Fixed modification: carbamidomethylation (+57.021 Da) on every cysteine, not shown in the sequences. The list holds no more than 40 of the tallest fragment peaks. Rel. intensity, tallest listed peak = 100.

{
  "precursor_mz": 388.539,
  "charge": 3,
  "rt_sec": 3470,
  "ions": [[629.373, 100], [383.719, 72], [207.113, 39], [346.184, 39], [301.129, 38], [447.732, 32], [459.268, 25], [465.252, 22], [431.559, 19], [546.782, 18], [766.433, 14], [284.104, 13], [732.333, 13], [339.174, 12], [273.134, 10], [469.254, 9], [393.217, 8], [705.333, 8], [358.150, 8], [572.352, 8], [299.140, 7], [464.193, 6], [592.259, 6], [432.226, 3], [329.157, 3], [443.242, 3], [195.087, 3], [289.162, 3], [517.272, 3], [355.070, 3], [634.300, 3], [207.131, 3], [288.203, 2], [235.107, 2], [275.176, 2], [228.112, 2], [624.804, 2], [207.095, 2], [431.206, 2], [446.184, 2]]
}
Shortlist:
#1 AYYHGLLGNR - 99%
Modified residues: none
Observed mass: 1162.595 Da
Order not shown by the fragments: N9-R10
Assignments:
HG internal 195.09
a2 207.11
b2 235.11
YH-CO internal 273.13
y2 289.16
YH internal 301.13
y3-NH3 329.16
y3 346.18
YHG internal 358.15
y7²⁺ 383.72
y4 459.27
YYH internal 464.19
y8²⁺ 465.25
y9²⁺ 546.78
y5 572.35
y6 629.37
b6 705.33
y7 766.43

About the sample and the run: Source organism: Homo sapiens. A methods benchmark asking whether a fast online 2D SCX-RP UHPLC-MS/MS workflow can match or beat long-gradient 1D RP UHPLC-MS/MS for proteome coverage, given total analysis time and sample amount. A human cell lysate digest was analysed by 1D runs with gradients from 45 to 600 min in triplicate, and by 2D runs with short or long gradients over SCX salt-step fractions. Sample conditions: run type: fraction series; material: cell lysate tryptic digest; method: 2D SCX-RP UHPLC-MS/MS, long gradients; fraction: SCX 100 mM salt step. Fragmentation = HCD.